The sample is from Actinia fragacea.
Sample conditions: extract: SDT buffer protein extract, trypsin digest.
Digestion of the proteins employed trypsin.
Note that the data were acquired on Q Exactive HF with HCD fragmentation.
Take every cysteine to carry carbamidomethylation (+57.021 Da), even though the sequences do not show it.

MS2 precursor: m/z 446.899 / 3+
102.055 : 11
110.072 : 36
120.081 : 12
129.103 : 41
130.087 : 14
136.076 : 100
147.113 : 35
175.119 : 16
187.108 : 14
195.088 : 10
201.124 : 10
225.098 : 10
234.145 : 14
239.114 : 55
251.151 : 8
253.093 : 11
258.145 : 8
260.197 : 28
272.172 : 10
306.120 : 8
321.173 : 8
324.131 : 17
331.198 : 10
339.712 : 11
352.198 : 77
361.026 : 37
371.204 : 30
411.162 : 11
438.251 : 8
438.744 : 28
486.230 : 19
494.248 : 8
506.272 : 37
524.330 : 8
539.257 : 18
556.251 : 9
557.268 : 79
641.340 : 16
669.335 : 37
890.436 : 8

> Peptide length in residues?
Its length is 12 residues.

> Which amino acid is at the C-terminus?
K, lysine.

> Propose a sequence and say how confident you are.
* THLPGYIADHSK [99%]

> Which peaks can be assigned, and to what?
immonium Y: 136.076
y5: 557.268
b3: 352.198
b2: 239.114
y1-18: 129.103
b5: 506.272
b6: 669.335
immonium H: 110.072
y1: 147.113
y3: 371.204
y4: 486.230
y5-18: 539.257
int. ADH: 324.131
a6: 641.340
y2: 234.145
y1-17: 130.087
int. ADHS: 411.162
int. DH: 253.093
int. HS: 225.098
y8: 890.436
int. HL: 251.151
y9^2: 494.248

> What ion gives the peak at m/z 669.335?
Ion b6 is the peak at m/z 669.335: the first 6 residues (THLPGY), charge 1+.

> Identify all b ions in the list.
b2, b3, b5 and b6.